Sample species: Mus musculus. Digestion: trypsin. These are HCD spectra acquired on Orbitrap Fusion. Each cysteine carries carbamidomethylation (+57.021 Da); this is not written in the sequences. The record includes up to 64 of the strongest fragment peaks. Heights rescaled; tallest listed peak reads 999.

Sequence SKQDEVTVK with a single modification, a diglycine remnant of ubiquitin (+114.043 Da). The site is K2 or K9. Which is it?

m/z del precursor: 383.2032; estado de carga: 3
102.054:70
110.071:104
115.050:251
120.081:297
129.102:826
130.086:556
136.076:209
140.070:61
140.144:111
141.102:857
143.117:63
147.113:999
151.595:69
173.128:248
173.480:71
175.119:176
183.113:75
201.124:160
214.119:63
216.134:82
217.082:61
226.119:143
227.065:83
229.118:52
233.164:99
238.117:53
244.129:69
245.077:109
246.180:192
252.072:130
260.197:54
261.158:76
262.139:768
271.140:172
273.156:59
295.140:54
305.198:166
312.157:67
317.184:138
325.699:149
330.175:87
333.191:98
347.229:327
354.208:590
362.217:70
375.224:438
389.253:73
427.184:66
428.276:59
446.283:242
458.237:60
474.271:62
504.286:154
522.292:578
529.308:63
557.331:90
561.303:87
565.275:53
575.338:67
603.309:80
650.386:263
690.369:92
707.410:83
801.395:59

On the basis of y1 at 147.113, y2 at 246.180 and y3 at 347.229, the site that fits is K2, not K9. Answer: K2 (SK(+114.04)QDEVTVK).

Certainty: near certain
Peak identities:
147.113 → y1
246.180 → y2
347.229 → y3
575.338 → y5
690.369 → y6
330.175 → b2
458.237 → b3
129.102 → y1-H2O
130.086 → y1-NH3
557.331 → y5-H2O
801.395 → y7-NH3
102.054 → Imm-E